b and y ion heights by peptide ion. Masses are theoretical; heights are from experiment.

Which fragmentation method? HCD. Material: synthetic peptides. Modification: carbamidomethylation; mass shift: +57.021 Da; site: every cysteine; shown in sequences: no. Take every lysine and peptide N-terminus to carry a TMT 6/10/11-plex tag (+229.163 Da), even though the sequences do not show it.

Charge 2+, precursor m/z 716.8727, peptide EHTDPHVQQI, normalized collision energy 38
1. 132.1019   1 <y_1>
2. 260.1605   4 <y_2>
3. 359.2128   9 <b_1>
4. 388.2191   2 <y_3>
5. 405.2032   3 <b_5^2>
6. 473.7326   26 <b_6^2>
7. 487.2875   1 <y_4>
8. 496.2717   7 <b_2>
9. 523.2668   5 <b_7^2>
10. 587.2961   5 <b_8^2>
11. 597.3194   4 <b_3>
12. 624.3464   3 <y_5>
13. 651.3254   1 <b_9^2>
14. 712.3463   100 <b_4>
15. 721.3992   13 <y_6>
16. 809.3991   5 <b_5>
17. 946.4580   8 <b_6>
18. 1045.5264   2 <b_7>

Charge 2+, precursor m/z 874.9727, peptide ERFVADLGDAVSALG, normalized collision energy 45
1. 189.1234   7 <y_2>
2. 359.2128   5 <b_1>
3. 515.3139   5 <b_2>
4. 530.8030   5 <b_7^2>
5. 559.3138   10 <b_8^2>
6. 616.8273   100 <b_9^2>
7. 652.3458   10 <b_10^2>
8. 662.3823   2 <b_3>
9. 701.8801   1 <b_11^2>
10. 761.4507   2 <b_4>
11. 832.4879   4 <b_5>
12. 947.5148   22 <b_6>
13. 1117.6204   2 <b_8>
14. 1232.6472   20 <b_9>
15. 1303.6843   2 <b_10>

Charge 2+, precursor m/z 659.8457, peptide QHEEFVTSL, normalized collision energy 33
1. 132.1019   4 <y_1>
2. 219.1339   15 <y_2>
3. 320.1816   6 <y_3>
4. 358.2288   4 <b_1>
5. 377.1901   63 <b_4^2>
6. 450.7243   100 <b_5^2>
7. 495.2877   8 <b_2>
8. 500.2585   25 <b_6^2>
9. 550.7823   9 <b_7^2>
10. 594.2983   2 <b_8^2>
11. 624.3303   8 <b_3>
12. 753.3729   18 <b_4>
13. 900.4413   23 <b_5>
14. 999.5097   15 <b_6>
15. 1100.5574   3 <b_7>

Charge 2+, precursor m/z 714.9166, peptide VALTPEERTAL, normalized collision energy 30
1. 203.1390   12 <y_2>
2. 329.2386   84 <b_1>
3. 400.2757   58 <b_2>
4. 460.2878   23 <y_4>
5. 513.3598   49 <b_3>
6. 563.3269   38 <b_8^2>
7. 589.3304   100 <y_5>
8. 613.8508   19 <b_9^2>
9. 614.4075   77 <b_4>
10. 649.3693   23 <b_10^2>
11. 815.4258   53 <y_7>
12. 840.5028   79 <b_6>
13. 916.4734   40 <y_8>
14. 969.5454   23 <b_7>
15. 1029.5575   27 <y_9>
16. 1100.5946   96 <y_10>

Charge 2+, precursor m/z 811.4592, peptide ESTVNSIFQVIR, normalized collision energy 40
1. 175.1190   98 <y_1>
2. 288.2030   17 <y_2>
3. 359.2128   59 <b_1>
4. 387.2714   12 <y_3>
5. 446.2448   32 <b_2>
6. 515.3300   12 <y_4>
7. 547.2925   57 <b_3>
8. 646.3609   53 <b_4>
9. 662.3984   16 <y_5>
10. 760.4039   59 <b_5>
11. 775.4825   10 <y_6>
12. 847.4359   100 <b_6>
13. 862.5145   17 <y_7>
14. 960.5200   49 <b_7>
15. 976.5574   24 <y_8>
16. 1075.6259   16 <y_9>
17. 1107.5884   22 <b_8>
18. 1176.6736   12 <y_10>
19. 1235.6470   12 <b_9>
20. 1263.7056   36 <y_11>
21. 1334.7153   3 <b_10>

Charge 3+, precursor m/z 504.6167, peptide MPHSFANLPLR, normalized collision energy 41
1. 175.1190   42 <y_1>
2. 193.1315   3 <y_3^2>
3. 288.2030   4 <y_2>
4. 298.1648   56 <b_3^2>
5. 341.6808   43 <b_4^2>
6. 361.2107   100 <b_1>
7. 385.2558   30 <y_3>
8. 415.2151   6 <b_5^2>
9. 450.7336   6 <b_6^2>
10. 458.2635   40 <b_2>
11. 459.2638   7 <y_8^2>
12. 498.3398   12 <y_4>
13. 507.7551   7 <b_7^2>
14. 595.3224   14 <b_3>
15. 612.3828   20 <y_5>
16. 682.3544   3 <b_4>
17. 683.4199   38 <y_6>
18. 830.4883   20 <y_7>
19. 917.5203   22 <y_8>

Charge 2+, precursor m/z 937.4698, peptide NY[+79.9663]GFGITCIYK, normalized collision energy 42
1. 344.2131   76 <b_1>
2. 376.2757   100 <y_1>
3. 539.3391   66 <y_2>
4. 587.2428   36 <b_2>
5. 644.2643   30 <b_3>
6. 652.4232   21 <y_3>
7. 791.3327   30 <b_4>
8. 812.4538   21 <y_4>
9. 848.3541   42 <b_5>
10. 913.5015   28 <y_5>
11. 961.4382   17 <b_6>
12. 1026.5856   4 <y_6>
13. 1083.6069   9 <y_7>
14. 1222.5165   6 <b_8>

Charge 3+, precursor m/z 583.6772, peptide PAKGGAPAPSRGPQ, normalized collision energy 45
1. 147.0764   63 <y_1>
2. 244.1292   100 <y_2>
3. 301.1506   35 <y_3>
4. 378.2626   14 <b_3^2>
5. 398.2601   29 <b_2>
6. 435.2841   41 <b_5^2>
7. 470.8026   81 <b_6^2>
8. 519.3290   22 <b_7^2>
9. 554.8476   60 <b_8^2>
10. 641.3365   36 <y_6>
11. 646.8900   12 <b_10^2>
12. 809.4265   43 <y_8>
13. 940.5980   14 <b_6>
14. 994.5065   36 <y_11>

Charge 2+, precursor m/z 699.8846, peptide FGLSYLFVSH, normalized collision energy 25
1. 156.0768   77 <y_1>
2. 243.1088   100 <y_2>
3. 342.1772   23 <y_3>
4. 377.2386   3 <b_1>
5. 489.2456   10 <y_4>
6. 547.3442   3 <b_3>
7. 602.3297   4 <y_5>
8. 634.3762   4 <b_4>
9. 797.4395   13 <b_5>
10. 910.5236   34 <b_6>
11. 1057.5920   35 <b_7>
12. 1156.6604   50 <b_8>
13. 1243.6924   35 <b_9>

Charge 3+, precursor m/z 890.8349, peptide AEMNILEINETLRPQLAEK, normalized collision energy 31
1. 301.2073   10 <b_1>
2. 376.2757   13 <y_1>
3. 430.2499   17 <b_2>
4. 505.3183   3 <y_2>
5. 561.2904   7 <b_3>
6. 576.3555   7 <y_3>
7. 642.8955   23 <y_9^2>
8. 675.3333   13 <b_4>
9. 689.4395   3 <y_4>
10. 764.4382   7 <y_11^2>
11. 788.4174   20 <b_5>
12. 820.9803   27 <y_12^2>
13. 878.9769   33 <b_13^2>
14. 885.5016   67 <y_13^2>
15. 901.5015   17 <b_6>
16. 914.5508   43 <y_6>
17. 942.0436   33 <y_14^2>
18. 998.5856   10 <y_15^2>
19. 1030.5441   27 <b_7>
20. 1055.6071   17 <y_16^2>
21. 1083.5931   3 <b_17^2>
22. 1121.1273   23 <y_17^2>
23. 1143.6281   10 <b_8>
24. 1148.1144   17 <b_18^2>
25. 1185.6487   20 <y_18^2>
26. 1257.6710   100 <b_9>
27. 1386.7136   7 <b_10>